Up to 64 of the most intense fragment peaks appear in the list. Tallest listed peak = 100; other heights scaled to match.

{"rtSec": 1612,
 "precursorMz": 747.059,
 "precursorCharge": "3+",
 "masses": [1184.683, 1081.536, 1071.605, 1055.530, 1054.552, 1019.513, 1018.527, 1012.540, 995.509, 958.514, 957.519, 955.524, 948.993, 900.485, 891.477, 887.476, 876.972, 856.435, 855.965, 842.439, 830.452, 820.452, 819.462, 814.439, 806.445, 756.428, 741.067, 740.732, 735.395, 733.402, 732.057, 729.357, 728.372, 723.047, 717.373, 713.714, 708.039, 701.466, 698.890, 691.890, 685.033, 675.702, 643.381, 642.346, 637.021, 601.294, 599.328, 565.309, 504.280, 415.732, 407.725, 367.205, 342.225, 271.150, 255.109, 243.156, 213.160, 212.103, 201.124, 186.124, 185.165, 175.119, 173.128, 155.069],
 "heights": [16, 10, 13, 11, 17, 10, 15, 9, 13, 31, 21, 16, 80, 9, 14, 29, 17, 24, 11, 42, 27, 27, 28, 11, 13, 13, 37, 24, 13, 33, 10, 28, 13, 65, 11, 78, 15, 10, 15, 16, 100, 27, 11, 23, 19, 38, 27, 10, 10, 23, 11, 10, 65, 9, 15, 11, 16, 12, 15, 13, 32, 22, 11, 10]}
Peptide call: LVM[Oxidation]DETNHVLLAGPPATAFAR
How sure: 90%
Close rivals: none found
Share of listed intensity explained: 18%
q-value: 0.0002
Precursor neutral mass: 2238.155 Da
Order not fixed by the main ion series: L1-V2, M3-V9, P15-A16, T17-A20
Peak identities:
733.402 y7
185.165 a2
958.514 y10
887.476 y9
830.452 y8
415.732 y8^2
175.119 y1
213.160 b2
1184.683 y12
1071.605 y11
367.205 y7^2
565.309 y5

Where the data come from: Biological source: Nitrospira moscoviensis. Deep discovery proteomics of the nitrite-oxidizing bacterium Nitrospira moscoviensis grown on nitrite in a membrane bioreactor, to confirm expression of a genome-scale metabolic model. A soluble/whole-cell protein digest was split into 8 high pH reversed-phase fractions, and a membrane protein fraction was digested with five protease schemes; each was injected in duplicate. Sample details: strain: M-1; genome: NZ_CP011801.1; material: cells; medium: NOB mineral salts medium with nitrite; setting: membrane bioreactor, steady state; extract: membrane protein fraction (DDM solubilised). Digestion enzyme: trypsin. Instrument: Q Exactive.